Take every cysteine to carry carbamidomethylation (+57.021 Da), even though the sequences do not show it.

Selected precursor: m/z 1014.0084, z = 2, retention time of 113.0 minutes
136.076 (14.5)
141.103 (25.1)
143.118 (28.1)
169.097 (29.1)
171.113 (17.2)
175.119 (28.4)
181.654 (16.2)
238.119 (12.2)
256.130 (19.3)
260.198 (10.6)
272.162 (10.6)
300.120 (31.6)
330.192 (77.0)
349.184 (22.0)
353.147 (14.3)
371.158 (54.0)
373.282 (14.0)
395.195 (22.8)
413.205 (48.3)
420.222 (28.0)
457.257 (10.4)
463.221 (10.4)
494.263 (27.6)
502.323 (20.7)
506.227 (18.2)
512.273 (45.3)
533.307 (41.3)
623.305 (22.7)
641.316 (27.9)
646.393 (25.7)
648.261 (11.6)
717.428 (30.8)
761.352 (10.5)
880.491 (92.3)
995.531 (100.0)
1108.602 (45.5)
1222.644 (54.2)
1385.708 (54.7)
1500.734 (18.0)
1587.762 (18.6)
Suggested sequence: GLTPASDYNIDYAILASSR
Confidence: 99%
Competing matches: n/a
Chemical formula: C89H139N23O31; Theoretical neutral mass: 2026.0007 Da; Share of listed intensity explained: 59%; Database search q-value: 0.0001; Species: Mycobacterium tuberculosis
Marked peaks: 880.491 y8 | 1385.708 y12 | 1222.644 y11 | 371.158 int. PASD | 1108.602 y10 | 533.307 y5 | 717.428 y7 | 169.097 int. PA | 175.119 y1 | 143.118 a2 | 420.222 y4 | 646.393 y6 | 141.103 int. PA-CO | 349.184 y3 | 256.130 int. PAS | 1587.762 y14 | 506.227 int. DYNI | 1500.734 y13 | 171.113 b2 | 136.076 immonium Y | 238.119 int. PAS-H2O | 648.261 int. PASDYN | 272.162 b3 | 463.221 int. IDYA

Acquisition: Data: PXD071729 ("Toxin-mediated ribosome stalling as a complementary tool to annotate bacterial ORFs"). Sample source (organism): Mycobacterium tuberculosis H37Rv. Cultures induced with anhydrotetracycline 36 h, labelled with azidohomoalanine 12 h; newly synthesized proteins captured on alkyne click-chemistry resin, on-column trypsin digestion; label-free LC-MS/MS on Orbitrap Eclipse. Cleavage enzyme: trypsin. Acquisition was done on Orbitrap Eclipse.